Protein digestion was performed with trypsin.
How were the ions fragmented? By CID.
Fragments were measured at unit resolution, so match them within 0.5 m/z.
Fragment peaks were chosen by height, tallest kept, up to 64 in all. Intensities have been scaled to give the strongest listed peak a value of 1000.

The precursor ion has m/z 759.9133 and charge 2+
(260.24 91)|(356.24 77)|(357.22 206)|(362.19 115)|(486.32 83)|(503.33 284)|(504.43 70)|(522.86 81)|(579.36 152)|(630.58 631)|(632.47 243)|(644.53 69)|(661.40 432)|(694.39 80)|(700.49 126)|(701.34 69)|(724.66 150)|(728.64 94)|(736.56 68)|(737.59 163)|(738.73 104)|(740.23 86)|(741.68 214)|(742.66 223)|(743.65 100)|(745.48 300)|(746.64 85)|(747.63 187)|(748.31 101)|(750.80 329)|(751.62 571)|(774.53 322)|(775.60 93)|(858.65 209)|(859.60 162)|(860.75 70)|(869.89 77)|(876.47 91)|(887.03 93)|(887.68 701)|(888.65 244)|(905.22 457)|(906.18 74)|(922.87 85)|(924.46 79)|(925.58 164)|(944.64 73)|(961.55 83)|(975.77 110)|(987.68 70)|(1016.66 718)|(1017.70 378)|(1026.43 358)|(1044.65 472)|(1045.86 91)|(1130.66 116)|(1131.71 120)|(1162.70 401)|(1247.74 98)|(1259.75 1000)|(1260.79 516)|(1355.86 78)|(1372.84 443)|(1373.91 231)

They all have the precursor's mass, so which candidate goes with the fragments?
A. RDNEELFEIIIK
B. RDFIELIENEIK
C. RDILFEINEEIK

Answer: B, RDFIELIENEIK.

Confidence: 0.99
Peak identities: y2 at 260.24, y4-NH3 at 486.32, y4 at 503.33, b10++ at 630.58, y5 at 632.47, b5-NH3 at 644.53, b5 at 661.40, y6 at 745.48, y6 M+1 at 746.64, precursor-H2O++ at 750.80, b6 at 774.53, b6 M+1 at 775.60, y7 at 858.65, b7 at 887.68, b7 M+1 at 888.65, y8 at 987.68, b8 at 1016.66, b8 M+1 at 1017.70, b9 at 1130.66, y10 at 1247.74, b10 at 1259.75, b10 M+1 at 1260.79, b11-NH3 at 1355.86, b11 at 1372.84, b11 M+1 at 1373.91